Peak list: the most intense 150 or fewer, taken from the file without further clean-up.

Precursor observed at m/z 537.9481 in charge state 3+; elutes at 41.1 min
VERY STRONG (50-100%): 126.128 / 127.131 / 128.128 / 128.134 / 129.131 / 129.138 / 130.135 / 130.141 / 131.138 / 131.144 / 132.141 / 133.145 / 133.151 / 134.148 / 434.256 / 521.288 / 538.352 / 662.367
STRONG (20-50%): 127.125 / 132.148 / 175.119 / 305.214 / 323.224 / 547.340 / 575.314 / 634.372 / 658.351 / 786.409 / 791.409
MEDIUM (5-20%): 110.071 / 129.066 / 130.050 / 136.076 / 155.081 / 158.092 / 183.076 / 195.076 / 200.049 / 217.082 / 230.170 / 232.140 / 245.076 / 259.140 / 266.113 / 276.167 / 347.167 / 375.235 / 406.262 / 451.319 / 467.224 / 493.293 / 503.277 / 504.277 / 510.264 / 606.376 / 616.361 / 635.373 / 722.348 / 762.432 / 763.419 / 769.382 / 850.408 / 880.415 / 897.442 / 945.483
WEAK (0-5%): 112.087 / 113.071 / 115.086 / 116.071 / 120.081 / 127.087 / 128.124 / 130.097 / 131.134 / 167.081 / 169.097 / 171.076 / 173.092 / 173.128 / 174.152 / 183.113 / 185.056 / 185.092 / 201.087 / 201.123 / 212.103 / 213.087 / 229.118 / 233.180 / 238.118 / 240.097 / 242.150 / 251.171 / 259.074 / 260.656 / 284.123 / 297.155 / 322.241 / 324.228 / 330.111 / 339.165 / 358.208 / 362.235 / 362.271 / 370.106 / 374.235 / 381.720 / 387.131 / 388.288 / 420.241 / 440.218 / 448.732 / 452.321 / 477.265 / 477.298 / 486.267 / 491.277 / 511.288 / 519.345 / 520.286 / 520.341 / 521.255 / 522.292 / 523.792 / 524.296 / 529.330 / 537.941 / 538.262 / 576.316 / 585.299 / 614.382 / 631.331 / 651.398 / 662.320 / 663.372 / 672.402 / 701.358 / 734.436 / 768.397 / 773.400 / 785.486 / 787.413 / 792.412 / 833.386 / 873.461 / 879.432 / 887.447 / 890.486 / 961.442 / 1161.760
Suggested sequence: [+304.2071]-ESLQQM[+15.9949]AEVTR, secure
Elemental formula: C60[13C]7H115N17[15N]2O24S
Precursor mass error: -2.1 ppm
Explained intensity: 68%
Bond coverage: 9 of 10
From protein: Glucosidase 2 subunit beta (PRKCSH, P14314)
Location: 125-135
Protein's organism: Homo sapiens
Observed mass: 1610.822 Da
Ions assigned: 112.09 R-NH3 immonium; 126.13 reporter; 127.13 reporter; 127.13 reporter; 128.12 reporter; 128.13 reporter; 128.13 reporter; 129.13 reporter; 129.14 reporter; 130.14 reporter; 130.14 reporter; 131.13 reporter; 131.14 reporter; 131.14 reporter; 132.14 reporter; 132.15 reporter; 133.15 reporter; 133.15 reporter; 134.15 reporter; 158.09 y1-NH3; 175.12 y1; 259.14 y2-NH3; 276.17 y2; 305.21 intact tag; 358.21 y3-NH3; 375.24 y3; 406.26 a1; 434.26 b1; 486.27 y4-H2O; 493.29 a2; 503.28 b2-H2O; 521.29 b2; 522.29 b2 isotope; 575.31 y5; 576.32 y5 isotope; 606.38 a3; 616.36 b3-H2O; 634.37 b3; 635.37 b3 isotope; 658.35 y6-CH4SO; 722.35 y6; 734.44 a4; 762.43 b4; 786.41 y7-CH4SO; 787.41 y7-CH4SO isotope; 833.39 y7-NH3; 850.41 y7; 873.46 b5-NH3; 890.49 b5; 961.44 y8-NH3

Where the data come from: The sample comes from Homo sapiens. Peptides were generated by digestion with trypsin. Precursors were fragmented using HCD; instrument: Orbitrap Exploris 480.